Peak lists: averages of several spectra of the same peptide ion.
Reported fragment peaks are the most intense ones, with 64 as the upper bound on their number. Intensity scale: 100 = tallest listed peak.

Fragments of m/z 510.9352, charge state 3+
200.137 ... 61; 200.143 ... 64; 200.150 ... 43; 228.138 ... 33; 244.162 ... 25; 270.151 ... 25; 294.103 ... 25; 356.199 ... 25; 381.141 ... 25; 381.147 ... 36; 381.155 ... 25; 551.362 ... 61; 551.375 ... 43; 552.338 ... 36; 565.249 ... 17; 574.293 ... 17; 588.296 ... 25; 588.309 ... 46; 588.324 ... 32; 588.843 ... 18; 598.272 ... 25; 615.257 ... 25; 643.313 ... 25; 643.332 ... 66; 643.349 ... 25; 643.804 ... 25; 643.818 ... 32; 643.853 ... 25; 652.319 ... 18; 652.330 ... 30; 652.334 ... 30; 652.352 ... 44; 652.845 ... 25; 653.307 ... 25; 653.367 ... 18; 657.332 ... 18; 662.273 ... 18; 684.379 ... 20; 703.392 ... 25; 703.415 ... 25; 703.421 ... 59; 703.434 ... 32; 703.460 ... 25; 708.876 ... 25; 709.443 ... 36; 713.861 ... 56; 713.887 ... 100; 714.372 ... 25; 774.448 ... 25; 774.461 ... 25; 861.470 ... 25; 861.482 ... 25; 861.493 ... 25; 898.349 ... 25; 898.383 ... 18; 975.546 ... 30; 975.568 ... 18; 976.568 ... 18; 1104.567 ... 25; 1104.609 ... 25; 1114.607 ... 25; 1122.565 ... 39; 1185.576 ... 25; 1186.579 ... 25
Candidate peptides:
1. NLQAENSAWELKK	almost certain, 99%
Modifications: none
Calculated monoisotopic mass: 1529.7838 Da
Order not fixed by the main ion series: W9-K13
Peaks accounted for:
y5	703.415
y6 +A	774.448
y7 +S	861.482
y8 +N	975.546
y9 +E	1104.567
y10(2+) +A	588.309
y11(2+) +Q	652.334
y12(2+) +L	708.876
b2 +NL	228.138
b3 +Q	356.199
y11-H2O(2+)	643.332
y11-NH3(2+)	643.818
b6-H2O	652.319
a2	200.137
y11(2+) M+1	652.845

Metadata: Origin (species): Zea mays. The fragmentation method was CID.